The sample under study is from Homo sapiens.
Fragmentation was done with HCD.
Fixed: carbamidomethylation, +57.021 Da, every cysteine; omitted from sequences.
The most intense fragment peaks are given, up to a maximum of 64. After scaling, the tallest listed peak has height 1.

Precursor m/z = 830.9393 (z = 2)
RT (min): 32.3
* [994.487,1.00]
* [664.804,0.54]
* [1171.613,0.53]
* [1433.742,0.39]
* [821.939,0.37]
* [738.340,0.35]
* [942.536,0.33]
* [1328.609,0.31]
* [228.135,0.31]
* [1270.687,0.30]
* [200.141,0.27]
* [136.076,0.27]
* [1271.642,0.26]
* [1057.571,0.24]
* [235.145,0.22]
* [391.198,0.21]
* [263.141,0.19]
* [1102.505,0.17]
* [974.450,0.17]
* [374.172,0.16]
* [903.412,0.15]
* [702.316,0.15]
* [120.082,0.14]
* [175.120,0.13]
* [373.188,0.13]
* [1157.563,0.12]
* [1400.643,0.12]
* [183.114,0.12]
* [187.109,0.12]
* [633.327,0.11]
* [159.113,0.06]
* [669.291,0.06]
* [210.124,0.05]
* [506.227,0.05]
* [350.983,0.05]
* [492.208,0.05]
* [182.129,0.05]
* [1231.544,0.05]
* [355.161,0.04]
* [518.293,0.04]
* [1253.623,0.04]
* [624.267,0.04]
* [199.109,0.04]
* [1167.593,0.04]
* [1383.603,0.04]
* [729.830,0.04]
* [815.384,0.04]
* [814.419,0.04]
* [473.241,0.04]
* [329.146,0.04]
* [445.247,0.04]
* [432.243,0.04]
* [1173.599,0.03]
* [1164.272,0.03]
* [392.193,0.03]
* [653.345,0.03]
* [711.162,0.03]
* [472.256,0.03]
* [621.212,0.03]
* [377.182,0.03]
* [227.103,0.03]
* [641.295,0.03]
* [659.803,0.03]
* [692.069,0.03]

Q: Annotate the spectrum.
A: y(1) at 175.120, y(6) at 633.327, y(9) at 942.536, y(10) at 1057.571, y(11) at 1171.613, y(12) at 1270.687, y(13) at 1433.742, b(2) at 228.135, b(3) at 391.198, b(2)-H2O at 210.124, b(3)-H2O at 373.188, b(3)-NH3 at 374.172, b(4)-H2O at 472.256, b(4)-NH3 at 473.241, b(6)-NH3 at 702.316, b(7)-H2O at 814.419, b(7)-NH3 at 815.384, a(2) at 200.141, p-H2O++ at 821.939, VY-CO internal at 235.145, VY internal at 263.141, VND internal at 329.146, YVN internal at 377.182, YVND internal at 492.208, imm. Y at 136.076

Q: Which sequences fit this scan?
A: QVYVNDLPVNSGVTR - confident, 99%

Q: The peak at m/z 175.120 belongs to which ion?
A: m/z 175.120, ion y(1), the last residue (R), charge 1+.

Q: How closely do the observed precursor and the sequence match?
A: The calculated m/z comes out at 830.9363, for an error of +3.6 ppm.